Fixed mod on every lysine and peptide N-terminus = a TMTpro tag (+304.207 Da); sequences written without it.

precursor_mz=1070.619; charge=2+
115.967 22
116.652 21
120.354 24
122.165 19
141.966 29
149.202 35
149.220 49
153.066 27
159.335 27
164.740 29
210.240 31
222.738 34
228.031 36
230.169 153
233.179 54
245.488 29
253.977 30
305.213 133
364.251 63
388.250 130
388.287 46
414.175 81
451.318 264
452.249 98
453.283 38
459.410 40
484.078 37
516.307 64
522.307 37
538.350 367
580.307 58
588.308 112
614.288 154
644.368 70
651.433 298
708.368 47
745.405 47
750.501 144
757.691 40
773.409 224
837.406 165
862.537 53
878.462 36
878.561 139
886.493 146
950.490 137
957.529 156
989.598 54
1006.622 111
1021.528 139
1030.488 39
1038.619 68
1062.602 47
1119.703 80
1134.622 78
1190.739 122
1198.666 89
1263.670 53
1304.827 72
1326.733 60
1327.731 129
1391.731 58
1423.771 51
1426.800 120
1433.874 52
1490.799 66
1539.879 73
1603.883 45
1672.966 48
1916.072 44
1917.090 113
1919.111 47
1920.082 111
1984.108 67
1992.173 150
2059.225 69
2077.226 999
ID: M(ox)QQEIALQQVLSK
P(correct): 0.99
PTMs: oxidation on M1 | Calculated monoisotopic mass: 2139.2219 Da | Matched intensity: 44% | Bond coverage: 12 of 12 | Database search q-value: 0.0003 | Protein match: Mitochondrial calcium uniporter regulator 1 (Mcur1, Q9CXD6) | Protein positions: 192-204 | Protein's organism: Mus musculus | Measured neutral mass: 2139.223 Da | Order not shown by the fragments: none
Explained peaks: 538.35 = y_2, 651.43 = y_3, 451.32 = y_1, 773.41 = b_4-64, 837.41 = b_4, 957.53 = b_6-64, 886.49 = b_5-64, 750.50 = y_4, 1021.53 = b_6, 878.56 = y_5, 950.49 = b_5, 305.21 = tag ion, 1190.74 = y_8, 1006.62 = y_6, 452.25 = b_1, 1198.67 = b_8-64, 1119.70 = y_7, 644.37 = b_3-64, 1038.62 = prec-64^2+, 516.31 = b_2-64, 1326.73 = b_9-64, 580.31 = b_2, 989.60 = y_6-17, 708.37 = b_3

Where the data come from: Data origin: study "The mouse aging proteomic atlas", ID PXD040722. Source species: Mus musculus. Sample details: strain: C57BL/6J; genotype: wild type; mixed in run: ages 6, 15, 24 and 30 months. The peptides come from proteins digested with trypsin. Data acquired on Orbitrap Fusion Lumos.